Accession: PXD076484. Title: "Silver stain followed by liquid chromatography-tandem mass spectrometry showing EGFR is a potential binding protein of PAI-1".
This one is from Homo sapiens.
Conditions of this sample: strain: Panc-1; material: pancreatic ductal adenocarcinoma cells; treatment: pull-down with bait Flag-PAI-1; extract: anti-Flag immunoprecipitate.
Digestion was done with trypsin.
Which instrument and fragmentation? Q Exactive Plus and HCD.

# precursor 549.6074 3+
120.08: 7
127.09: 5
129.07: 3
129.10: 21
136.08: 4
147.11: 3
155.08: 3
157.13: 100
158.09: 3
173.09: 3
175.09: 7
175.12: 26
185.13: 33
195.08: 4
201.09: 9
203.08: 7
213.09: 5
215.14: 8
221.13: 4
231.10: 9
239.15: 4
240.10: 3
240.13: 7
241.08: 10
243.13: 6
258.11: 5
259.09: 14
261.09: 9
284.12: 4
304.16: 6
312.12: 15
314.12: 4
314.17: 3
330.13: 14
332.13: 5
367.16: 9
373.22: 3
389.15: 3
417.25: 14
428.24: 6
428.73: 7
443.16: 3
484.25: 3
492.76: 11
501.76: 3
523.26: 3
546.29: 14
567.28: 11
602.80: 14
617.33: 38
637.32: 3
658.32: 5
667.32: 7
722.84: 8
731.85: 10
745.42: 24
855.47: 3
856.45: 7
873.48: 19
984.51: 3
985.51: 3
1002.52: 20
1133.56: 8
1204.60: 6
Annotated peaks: 175.12 -> y(1) +R; 304.16 -> y(2) +E; 417.25 -> y(3) +L; 546.29 -> y(4) +E; 617.33 -> y(5) +A; 745.42 -> y(6) +K; 373.22 -> y(6)++; 873.48 -> y(7) +Q; 1002.52 -> y(8) +E; 501.76 -> y(8)++; 1133.56 -> y(9) +M; 567.28 -> y(9)++; 1204.60 -> y(10) +A; 602.80 -> y(10)++; 667.32 -> y(11)++ +E; 731.85 -> y(12)++ +E; 185.13 -> b(2) +AL; 314.17 -> b(3) +E; 158.09 -> y(1)-NH3; 855.47 -> y(7)-H2O; 856.45 -> y(7)-NH3; 428.24 -> y(7)-H2O++; 428.73 -> y(7)-NH3++; 984.51 -> y(8)-H2O; 492.76 -> y(8)-H2O++; 658.32 -> y(11)-H2O++; 722.84 -> y(12)-H2O++; 157.13 -> a(2); 173.09 -> internal EA-CO; 175.09 -> internal AM-CO; 201.09 -> internal EA; 203.08 -> internal AM; 215.14 -> internal LE-CO; 231.10 -> internal EE-CO; 240.10 -> internal EQ-H2O; 241.08 -> internal EE-H2O; 243.13 -> internal LE; 258.11 -> internal EQ; 259.09 -> internal EE; 261.09 -> internal ME; 312.12 -> internal EEA-H2O; 314.12 -> internal EAM-H2O; 330.13 -> internal EEA; 332.13 -> internal EAM; 389.15 -> internal MEQ
Top hit: ALEEAMEQKAELER (0.99)
Molecular formula: C68H115N19O26S | Calculated mass: 1645.7981 Da | Precursor mass error: +1.4 ppm | Intensity explained: 85% | Species: Homo sapiens | Precursor neutral mass: 1645.800 Da | Stretches of unproven order: A1-L2